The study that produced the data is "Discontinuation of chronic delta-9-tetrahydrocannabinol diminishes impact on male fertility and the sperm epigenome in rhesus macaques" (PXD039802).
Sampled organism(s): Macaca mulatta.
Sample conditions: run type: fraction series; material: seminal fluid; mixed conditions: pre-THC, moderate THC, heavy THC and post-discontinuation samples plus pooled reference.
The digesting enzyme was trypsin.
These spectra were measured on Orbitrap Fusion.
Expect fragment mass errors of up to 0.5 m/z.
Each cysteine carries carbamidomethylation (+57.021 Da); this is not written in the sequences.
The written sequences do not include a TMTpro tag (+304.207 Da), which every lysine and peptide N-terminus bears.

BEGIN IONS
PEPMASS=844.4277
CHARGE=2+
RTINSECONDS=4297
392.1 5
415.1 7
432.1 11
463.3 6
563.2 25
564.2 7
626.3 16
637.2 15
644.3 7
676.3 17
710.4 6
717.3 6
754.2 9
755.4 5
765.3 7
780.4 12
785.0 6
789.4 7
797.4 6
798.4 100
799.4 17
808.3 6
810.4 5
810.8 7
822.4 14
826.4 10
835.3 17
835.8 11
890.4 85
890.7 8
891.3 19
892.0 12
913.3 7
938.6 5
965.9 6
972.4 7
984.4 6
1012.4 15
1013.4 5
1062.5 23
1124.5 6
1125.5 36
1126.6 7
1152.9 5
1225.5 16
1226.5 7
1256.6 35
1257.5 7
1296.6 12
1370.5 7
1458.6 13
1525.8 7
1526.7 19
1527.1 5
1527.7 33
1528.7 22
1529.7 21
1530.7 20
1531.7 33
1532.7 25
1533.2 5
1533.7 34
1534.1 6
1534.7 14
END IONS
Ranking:
  SAYGDTIIMPCR, 99%
Modifications: only the fixed ones
Theoretical neutral mass: 1686.8394 Da
Error: +0.9 ppm
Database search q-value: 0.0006
Peptide ends: one end was not made by the enzyme
Residues whose order the peaks leave open: G4-D5, P10-R12
Ions assigned: 392.1 = b1 | 415.1 = y3-NH3 | 432.1 = y3 | 463.3 = b2 | 563.2 = y4 | 564.2 = y4+i | 626.3 = b3 | 676.3 = y5 | 780.4 = b5-H2O | 789.4 = y6 | 798.4 = b5 | 799.4 = b5+i | 835.3 = prec-H2O²⁺ | 890.4 = y7 | 984.4 = a7 | 1012.4 = b7 | 1013.4 = b7+i | 1062.5 = y9 | 1125.5 = b8 | 1126.6 = b8+i | 1225.5 = y10 | 1226.5 = y10+i | 1256.6 = b9 | 1257.5 = b9+i | 1296.6 = y11